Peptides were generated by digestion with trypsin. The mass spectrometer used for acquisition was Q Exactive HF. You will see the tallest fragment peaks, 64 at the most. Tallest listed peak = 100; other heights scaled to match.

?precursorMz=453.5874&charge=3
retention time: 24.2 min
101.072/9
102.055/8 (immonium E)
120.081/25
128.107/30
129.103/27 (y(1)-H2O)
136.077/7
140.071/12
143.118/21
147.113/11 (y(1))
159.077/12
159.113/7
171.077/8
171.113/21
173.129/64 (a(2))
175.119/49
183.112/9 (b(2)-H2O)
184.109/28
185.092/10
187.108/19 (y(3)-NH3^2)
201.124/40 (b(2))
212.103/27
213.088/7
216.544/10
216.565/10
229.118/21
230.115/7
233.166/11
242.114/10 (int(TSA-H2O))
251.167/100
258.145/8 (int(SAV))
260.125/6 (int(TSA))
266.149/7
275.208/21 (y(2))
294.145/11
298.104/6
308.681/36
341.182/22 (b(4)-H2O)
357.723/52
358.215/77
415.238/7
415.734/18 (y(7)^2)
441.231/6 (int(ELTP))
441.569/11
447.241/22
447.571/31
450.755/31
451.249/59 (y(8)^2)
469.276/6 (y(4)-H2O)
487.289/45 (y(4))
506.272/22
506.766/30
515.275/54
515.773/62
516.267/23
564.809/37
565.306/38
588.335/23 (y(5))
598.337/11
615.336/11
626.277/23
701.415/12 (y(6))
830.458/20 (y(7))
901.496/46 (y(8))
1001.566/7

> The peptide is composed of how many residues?
13 residues.

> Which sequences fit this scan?
VTSAVAELTPDKK
Confidence in the match: 0.99